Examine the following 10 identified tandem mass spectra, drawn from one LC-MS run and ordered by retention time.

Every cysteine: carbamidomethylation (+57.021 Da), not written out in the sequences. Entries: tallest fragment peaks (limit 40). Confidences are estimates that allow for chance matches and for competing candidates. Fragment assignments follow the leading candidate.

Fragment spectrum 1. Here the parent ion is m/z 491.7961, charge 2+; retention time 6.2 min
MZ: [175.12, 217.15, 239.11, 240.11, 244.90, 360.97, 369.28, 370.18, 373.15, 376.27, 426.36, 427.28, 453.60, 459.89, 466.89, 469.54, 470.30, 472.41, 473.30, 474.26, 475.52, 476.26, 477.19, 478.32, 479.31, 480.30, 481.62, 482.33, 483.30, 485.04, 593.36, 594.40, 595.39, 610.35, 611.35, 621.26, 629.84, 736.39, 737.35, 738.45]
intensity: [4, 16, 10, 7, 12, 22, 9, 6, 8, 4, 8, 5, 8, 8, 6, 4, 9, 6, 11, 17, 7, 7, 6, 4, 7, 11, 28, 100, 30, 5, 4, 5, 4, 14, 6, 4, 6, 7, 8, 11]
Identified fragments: y1 +R 175.12, y4 +PLP 482.33, y5 +K 610.35, y6 +Q 738.45, y7++ +L 426.36, b3 +MLQ 373.15, y5-NH3 593.36, a2 217.15, y4 isotope 483.30, y5 isotope 611.35
Candidate sequences:
1. MLQKPLPR, confident, 99%
Formula: C44H79N13O10S
Calculated monoisotopic mass: 981.5794 Da
Intensity explained: 45%
Organism: Trypanosoma brucei

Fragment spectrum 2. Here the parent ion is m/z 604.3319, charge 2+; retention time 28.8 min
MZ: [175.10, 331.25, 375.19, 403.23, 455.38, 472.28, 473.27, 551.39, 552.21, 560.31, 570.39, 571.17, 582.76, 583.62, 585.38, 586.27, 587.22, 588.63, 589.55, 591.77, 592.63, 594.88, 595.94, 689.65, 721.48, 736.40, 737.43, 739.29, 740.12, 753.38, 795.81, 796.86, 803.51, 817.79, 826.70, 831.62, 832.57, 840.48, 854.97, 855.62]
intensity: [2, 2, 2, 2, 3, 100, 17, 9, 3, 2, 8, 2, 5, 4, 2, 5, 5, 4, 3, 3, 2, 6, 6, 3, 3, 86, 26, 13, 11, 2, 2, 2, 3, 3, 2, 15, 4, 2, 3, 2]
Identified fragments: y1 +R 175.10, y3 +SL 375.19, y4 +P 472.28, y5 +D 587.22, b6 736.40, y5-NH3 570.39, y4 isotope 473.27, b6 isotope 737.43
Candidate sequences:
1. AFVFRDPSLR, probable, 90%
Formula: C56H86N16O14
Calculated monoisotopic mass: 1206.6509 Da
Intensity explained: 64%
Organism: Trypanosoma brucei

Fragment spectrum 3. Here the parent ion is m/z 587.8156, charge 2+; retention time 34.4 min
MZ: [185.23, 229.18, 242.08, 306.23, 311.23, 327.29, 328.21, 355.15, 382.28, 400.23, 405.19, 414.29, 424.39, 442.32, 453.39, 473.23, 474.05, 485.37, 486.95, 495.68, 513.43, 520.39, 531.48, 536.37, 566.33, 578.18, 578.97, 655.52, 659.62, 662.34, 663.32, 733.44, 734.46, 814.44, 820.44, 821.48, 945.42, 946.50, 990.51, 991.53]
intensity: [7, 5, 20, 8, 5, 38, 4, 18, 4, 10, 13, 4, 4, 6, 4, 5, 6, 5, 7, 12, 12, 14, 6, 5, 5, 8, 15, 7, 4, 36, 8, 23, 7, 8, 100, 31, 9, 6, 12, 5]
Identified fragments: y2 +MR 306.23, y3 +V 405.19, y4 +D 520.39, y6 +AA 662.34, y7 +A 733.44, y8 +S 820.44, y10 +GI 990.51, y10++ 495.68, y11++ +A 531.48, b2 +LA 185.23, b3 +G 242.08, b4 +I 355.15, b5 +S 442.32, b6 +A 513.43, b8 +AA 655.52, b5-H2O 424.39, b7-H2O 566.33, a4 327.29, a5 414.29, a6 485.37, prec-H2O++ 578.97, y6 isotope 663.32, y7 isotope 734.46, y8 isotope 821.48, y10 isotope 991.53
Candidate sequences:
1. LAGISAAADVMR, confident, 99%
Formula: C49H87N15O16S
Calculated monoisotopic mass: 1173.6176 Da
Intensity explained: 82%
Organism: Trypanosoma brucei

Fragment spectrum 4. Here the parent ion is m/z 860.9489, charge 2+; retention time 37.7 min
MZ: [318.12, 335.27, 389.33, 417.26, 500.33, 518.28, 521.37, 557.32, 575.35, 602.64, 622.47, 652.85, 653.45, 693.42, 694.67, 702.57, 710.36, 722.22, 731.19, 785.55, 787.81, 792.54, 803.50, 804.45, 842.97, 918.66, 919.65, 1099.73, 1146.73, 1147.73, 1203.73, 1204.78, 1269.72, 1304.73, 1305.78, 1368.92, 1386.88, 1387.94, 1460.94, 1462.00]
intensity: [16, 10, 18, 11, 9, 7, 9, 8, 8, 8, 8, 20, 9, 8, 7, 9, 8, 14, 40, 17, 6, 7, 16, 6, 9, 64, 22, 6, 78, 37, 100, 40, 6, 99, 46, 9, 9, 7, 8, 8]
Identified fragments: y3 +STK 335.27, y5 +SV 521.37, y6 +T 622.47, y7 +A 693.42, y9 +PQ 918.66, y11 +PM 1146.73, y12 +G 1203.73, y12++ 602.64, y13 +T 1304.73, y13++ 652.85, y14++ +V 702.57, y15 +G 1460.94, y15++ 731.19, y16++ +I 787.81, b3 +FIG 318.12, b4 +V 417.26, b5 +T 518.28, b6 +G 575.35, b8 +PM 803.50, b11 +PQA 1099.73, b14 +TSV 1386.88, y15-H2O++ 722.22, b5-H2O 500.33, b6-H2O 557.32, b8-H2O 785.55, b13-H2O 1269.72, b14-H2O 1368.92, a4 389.33, y9 isotope 919.65, y11 isotope 1147.73, y12 isotope 1204.78, y13 isotope 1305.78, b14 isotope 1387.94, y15 isotope 1462.00
Candidate sequences:
1. FIGVTGPMPQATSVSTK, confident, 99%
Formula: C76H125N19O24S
Calculated monoisotopic mass: 1719.8866 Da
Intensity explained: 94%
Organism: Trypanosoma brucei

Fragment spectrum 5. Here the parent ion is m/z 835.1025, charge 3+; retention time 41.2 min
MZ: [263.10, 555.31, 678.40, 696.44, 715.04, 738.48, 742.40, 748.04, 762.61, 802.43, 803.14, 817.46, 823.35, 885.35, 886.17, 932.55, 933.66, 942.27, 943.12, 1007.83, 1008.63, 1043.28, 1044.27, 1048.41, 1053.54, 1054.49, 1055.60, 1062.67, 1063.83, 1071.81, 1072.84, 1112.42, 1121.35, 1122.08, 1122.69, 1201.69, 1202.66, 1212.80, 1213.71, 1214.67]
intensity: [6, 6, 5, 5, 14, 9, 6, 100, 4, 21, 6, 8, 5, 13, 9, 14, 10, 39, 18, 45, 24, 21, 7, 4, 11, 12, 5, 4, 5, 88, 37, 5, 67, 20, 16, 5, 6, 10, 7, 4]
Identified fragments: y8 932.55, y15++ 885.35, y16++ +N 942.27, y17++ +M 1007.83, y18++ +A 1043.28, y19++ +G 1071.81, y19+++ 715.04, y20++ +V 1121.35, y20+++ 748.04, y21++ +Y 1202.66, y21+++ 802.43, b2 +VY 263.10, y19-H2O++ 1062.67, y7-H2O or b8-NH3 817.46, y8 isotope 933.66
Candidate sequences:
1. VYVGAMNVPVEFHKPHVAAFYK, probable, 90%
Formula: C120H175N29O28S
Calculated monoisotopic mass: 2502.2882 Da
Intensity explained: 65%
Organism: Trypanosoma brucei

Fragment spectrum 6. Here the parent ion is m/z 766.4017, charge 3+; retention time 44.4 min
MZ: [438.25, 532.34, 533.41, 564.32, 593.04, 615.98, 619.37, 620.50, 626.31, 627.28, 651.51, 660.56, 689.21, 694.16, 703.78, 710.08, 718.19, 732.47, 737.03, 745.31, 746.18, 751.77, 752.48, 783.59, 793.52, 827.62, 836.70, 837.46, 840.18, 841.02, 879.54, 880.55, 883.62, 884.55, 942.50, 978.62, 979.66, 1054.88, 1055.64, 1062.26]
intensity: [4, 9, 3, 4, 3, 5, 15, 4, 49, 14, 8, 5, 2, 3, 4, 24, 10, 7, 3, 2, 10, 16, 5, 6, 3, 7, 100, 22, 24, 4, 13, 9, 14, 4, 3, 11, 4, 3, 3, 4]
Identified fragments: y4 532.34, y5 +S 619.37, y6 +L 732.47, y7 +F 879.54, y8 +V 978.62, y15++ 836.70, y17++ +PD 942.50, b6 626.31, b13++ 660.56, b14++ +V 710.08, b15++ +F 783.59, b16++ +L 840.18, b17++ +S 883.62, b20++ +PIF 1062.26, b13-H2O++ 651.51, y4 isotope 533.41, y5 isotope 620.50, b6 isotope 627.28, y7 isotope 880.55, y8 isotope 979.66
Candidate sequences:
1. TSPKPDPHEGSSVVFLSPIFR, probable, 90%
Formula: C105H161N27O31
Calculated monoisotopic mass: 2296.1852 Da
Intensity explained: 73%

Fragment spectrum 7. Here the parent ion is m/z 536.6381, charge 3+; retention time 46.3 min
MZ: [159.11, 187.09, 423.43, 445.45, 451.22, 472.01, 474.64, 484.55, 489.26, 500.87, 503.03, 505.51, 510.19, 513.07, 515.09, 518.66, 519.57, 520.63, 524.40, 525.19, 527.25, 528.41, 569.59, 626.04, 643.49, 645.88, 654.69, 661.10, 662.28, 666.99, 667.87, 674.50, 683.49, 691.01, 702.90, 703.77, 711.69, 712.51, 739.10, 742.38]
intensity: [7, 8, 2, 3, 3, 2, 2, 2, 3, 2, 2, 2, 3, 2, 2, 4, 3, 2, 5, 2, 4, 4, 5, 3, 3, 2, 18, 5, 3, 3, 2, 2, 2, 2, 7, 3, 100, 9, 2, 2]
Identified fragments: y10++ 569.59, y11++ +L 626.04, y12++ +G 654.69, y13++ +N 711.69, b2 +SV 187.09, a2 159.11
Candidate sequences:
1. SVNGLTSGVEYLLKK, probable, 90%
Formula: C72H122N18O23
Calculated monoisotopic mass: 1606.8930 Da
Intensity explained: 59%
Organism: Trypanosoma brucei

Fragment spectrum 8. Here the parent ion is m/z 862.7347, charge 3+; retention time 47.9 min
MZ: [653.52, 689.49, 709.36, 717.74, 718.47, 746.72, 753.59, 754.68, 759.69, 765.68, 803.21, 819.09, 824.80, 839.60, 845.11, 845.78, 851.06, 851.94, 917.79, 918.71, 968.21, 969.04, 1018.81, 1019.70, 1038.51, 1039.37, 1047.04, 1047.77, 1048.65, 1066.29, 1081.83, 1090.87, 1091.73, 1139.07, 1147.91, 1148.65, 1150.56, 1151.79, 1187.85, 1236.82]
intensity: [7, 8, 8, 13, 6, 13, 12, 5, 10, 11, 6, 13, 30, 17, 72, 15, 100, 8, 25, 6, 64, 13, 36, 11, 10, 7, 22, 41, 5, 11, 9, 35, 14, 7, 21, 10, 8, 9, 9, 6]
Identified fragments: y11++ 653.52, y13++ +DA 746.72, y14++ +I 803.21, y16++ +DN 917.79, y17++ +T 968.21, y18++ +T 1018.81, y19++ +G 1047.04, y20++ +S 1090.87, y21++ +N 1147.91, y21+++ 765.68
Candidate sequences:
1. EYNSGTTDNIDALFDAKGEELQR, probable, 90%
Formula: C109H168N30O43
Calculated monoisotopic mass: 2585.1882 Da
Intensity explained: 33%
Organism: Trypanosoma brucei

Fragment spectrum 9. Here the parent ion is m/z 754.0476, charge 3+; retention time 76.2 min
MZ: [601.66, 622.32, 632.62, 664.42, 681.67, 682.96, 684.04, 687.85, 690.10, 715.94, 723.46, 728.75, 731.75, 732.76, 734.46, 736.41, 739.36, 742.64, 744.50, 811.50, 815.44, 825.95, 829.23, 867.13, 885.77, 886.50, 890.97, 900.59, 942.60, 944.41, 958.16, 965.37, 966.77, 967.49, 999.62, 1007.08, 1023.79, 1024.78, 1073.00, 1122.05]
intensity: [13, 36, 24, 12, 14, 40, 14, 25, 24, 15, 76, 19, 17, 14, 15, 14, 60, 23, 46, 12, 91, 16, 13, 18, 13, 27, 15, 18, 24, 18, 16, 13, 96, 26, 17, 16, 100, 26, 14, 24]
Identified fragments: y7 815.44, y8 +A 886.50, y9 +L 999.62, y16++ 867.13, b8 811.50, b13++ 687.85, b14++ +A 723.46, b12-H2O++ 622.32
Candidate sequences:
1. TPAEEVIADYTALAPLVDDEK, probable, 90%
Formula: C100H158N22O37
Calculated monoisotopic mass: 2259.1158 Da
Intensity explained: 27%
Organism: Trypanosoma brucei

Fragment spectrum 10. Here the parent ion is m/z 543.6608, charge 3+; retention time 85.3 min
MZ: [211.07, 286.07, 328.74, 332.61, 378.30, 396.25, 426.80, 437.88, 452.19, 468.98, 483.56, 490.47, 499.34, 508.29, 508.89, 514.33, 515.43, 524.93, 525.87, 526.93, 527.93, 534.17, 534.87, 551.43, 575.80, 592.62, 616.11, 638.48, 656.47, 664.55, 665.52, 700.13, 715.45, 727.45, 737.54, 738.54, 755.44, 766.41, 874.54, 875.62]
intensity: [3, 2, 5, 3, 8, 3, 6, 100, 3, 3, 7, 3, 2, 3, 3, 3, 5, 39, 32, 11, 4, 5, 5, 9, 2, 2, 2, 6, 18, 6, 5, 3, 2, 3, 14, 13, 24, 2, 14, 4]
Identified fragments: y5 551.43, y6 +I 664.55, y8 +PL 874.54, y8++ 437.88, b6 656.47, b7 +V 755.44, b7++ 378.30, b8++ +P 426.80, b9++ +L 483.56, b4-H2O 396.25, b6-H2O 638.48, b7-H2O 737.54, y8 isotope 875.62
Candidate sequences:
1. VTVNELVPLIVAFSK, probable, 90%
Formula: C77H129N17O21
Calculated monoisotopic mass: 1627.9549 Da
Intensity explained: 57%
Organism: Trypanosoma brucei

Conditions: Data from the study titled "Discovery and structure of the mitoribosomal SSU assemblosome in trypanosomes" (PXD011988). The sample under study is from Trypanosoma brucei brucei TREU927. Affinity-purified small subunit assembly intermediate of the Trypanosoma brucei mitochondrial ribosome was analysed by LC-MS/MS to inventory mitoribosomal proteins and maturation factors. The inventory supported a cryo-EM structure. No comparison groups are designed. Sample conditions: strain: TREU927; material: affinity-purified mitoribosomal small subunit assembly intermediate. The digesting enzyme was trypsin. Mass spectrometer: LTQ Orbitrap Elite. MS2 resolution: low (0.5 m/z tolerance).